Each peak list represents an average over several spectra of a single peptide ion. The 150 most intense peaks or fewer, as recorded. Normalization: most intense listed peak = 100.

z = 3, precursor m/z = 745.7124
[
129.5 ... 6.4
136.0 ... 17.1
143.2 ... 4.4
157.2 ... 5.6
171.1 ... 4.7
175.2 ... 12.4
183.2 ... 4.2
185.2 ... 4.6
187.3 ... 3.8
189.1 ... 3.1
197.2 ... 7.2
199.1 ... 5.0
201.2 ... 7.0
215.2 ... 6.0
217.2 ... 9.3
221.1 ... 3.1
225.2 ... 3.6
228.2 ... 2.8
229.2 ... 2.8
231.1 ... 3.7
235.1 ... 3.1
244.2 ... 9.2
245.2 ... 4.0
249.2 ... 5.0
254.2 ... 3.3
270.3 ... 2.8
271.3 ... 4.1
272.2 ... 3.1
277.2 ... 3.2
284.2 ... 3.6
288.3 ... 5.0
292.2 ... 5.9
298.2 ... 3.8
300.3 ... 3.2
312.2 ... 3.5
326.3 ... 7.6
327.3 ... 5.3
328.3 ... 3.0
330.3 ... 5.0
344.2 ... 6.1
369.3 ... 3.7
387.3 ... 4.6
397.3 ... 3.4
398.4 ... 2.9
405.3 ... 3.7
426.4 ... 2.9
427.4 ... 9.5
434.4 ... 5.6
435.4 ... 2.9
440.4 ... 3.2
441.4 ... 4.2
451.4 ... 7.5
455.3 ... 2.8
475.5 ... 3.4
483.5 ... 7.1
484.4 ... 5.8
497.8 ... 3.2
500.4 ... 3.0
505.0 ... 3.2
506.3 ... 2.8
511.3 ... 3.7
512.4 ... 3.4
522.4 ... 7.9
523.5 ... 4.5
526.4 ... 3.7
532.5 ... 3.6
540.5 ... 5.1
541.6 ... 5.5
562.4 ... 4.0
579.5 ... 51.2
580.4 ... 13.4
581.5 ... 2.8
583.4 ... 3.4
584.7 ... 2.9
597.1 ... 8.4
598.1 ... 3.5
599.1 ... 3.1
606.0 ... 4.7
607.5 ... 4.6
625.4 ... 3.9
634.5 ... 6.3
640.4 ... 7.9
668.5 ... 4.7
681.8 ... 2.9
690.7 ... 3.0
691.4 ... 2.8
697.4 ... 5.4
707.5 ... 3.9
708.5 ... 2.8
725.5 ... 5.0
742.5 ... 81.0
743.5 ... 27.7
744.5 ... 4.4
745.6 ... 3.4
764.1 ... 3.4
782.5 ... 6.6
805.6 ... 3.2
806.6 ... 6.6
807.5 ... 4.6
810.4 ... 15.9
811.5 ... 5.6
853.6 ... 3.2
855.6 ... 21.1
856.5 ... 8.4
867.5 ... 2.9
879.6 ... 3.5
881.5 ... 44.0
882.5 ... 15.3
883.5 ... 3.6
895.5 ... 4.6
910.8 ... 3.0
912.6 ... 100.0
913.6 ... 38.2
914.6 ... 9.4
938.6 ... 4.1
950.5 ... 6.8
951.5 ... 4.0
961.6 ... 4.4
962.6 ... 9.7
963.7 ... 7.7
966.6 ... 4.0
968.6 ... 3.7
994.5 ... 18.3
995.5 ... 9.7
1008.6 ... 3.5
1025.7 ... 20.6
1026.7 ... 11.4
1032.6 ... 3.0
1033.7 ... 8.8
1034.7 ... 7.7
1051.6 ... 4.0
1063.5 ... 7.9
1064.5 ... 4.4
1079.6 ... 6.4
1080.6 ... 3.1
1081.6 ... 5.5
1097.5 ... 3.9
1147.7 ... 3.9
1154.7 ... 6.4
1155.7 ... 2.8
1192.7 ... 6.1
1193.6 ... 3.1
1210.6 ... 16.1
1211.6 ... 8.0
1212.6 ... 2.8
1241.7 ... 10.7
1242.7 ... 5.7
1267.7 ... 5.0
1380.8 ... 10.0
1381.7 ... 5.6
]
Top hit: GGVC(cam)HEGLAISELGIYGAYLR (near certain)
Formula: C99H155N27O30S; Calculated monoisotopic mass: 2234.1154 Da; Matched intensity: 55%
Labelled peaks: Imm-Y at 136.0, y1+ at 175.2, y2+ at 288.3, y3+ at 451.4, b5+ at 511.3, y4+ at 522.4, y5+ at 579.5, y5+ 13C at 580.4, b12-H2O++ at 597.1, b6+ at 640.4, b7+ at 697.4, y6+ at 742.5, y6+ 13C at 743.5, b8+ at 810.4, b8+ 13C at 811.5, y7+ at 855.6, y7+ 13C at 856.5, b9+ at 881.5, b9+ 13C at 882.5, y8+ at 912.6, y8+ 13C at 913.6, b10+ at 994.5, b10+ 13C at 995.5, y9+ at 1025.7, y9+ 13C at 1026.7, b11+ at 1081.6, y10+ at 1154.7, y10+ 13C at 1155.7, b12+ at 1210.6, b12+ 13C at 1211.6, y11+ at 1241.7, y11+ 13C at 1242.7, b14+ at 1380.8, b14+ 13C at 1381.7

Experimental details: Source organism: Zea mays. The fragmentation method was HCD. Fragment m/z values are accurate only to about 0.5.